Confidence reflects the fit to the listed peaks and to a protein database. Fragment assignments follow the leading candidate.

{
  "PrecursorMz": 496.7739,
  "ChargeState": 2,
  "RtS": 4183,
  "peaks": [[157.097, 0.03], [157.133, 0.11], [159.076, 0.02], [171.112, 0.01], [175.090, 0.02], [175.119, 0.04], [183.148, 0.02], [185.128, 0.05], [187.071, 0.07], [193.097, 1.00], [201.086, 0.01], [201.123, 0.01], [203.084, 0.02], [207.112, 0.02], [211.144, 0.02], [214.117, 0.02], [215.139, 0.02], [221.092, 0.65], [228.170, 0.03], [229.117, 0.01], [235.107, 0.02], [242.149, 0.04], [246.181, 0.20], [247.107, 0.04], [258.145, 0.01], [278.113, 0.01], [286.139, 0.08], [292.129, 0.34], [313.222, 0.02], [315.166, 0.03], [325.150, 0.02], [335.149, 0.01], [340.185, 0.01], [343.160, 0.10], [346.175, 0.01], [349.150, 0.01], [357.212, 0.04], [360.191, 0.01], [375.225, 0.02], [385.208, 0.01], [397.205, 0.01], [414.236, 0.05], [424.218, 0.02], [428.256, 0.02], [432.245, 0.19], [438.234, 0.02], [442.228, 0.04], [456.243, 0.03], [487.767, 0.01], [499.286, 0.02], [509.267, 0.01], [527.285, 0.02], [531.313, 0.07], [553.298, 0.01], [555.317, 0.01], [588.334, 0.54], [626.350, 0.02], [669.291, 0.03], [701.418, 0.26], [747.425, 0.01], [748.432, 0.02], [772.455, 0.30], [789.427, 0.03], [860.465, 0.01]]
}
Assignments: 246.181 [y2 +VK], 375.225 [y3 +E], 432.245 [y4 +G], 531.313 [y5 +V], 588.334 [y6 +G], 701.418 [y7 +L], 772.455 [y8 +A], 221.092 [b2 +GY], 292.129 [b3 +A], 228.170 [y2-H2O], 357.212 [y3-H2O], 414.236 [y4-H2O], 193.097 [a2], 487.767 [precursor-H2O++], 157.097 [GV internal], 157.133 [AL-CO internal], 159.076 [GE-CO internal], 171.112 [LG internal], 185.128 [AL internal], 187.071 [GE internal], 201.123 [EV-CO internal], 207.112 [YA-CO internal], 214.117 [GVG internal], 229.117 [EV internal], 235.107 [YA internal], 242.149 [ALG internal], 286.139 [VGE internal], 343.160 [GVGE internal], 385.208 [VGEV internal]
Rank 1: GYALGVGEVK
Assignment confidence: 99%
Error: -0.6 ppm
Matched intensity: 86%
Backbone bonds with an ion: 7 of 9
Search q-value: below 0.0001
From protein: 3-hydroxyacyl-[acyl-carrier-protein] dehydratase FabA (fabA, Q5LKD7)
Residues whose order the peaks leave open: G1-Y2, V9-K10

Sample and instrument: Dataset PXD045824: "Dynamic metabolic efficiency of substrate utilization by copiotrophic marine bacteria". Species listed for the study: Alteromonas macleodii and Ruegeria pomeroyi DSS-3. Conditions of this sample: strain: DSS-3; material: cells; medium: acetate. The protease used was trypsin. Acquisition instrument: Orbitrap Fusion.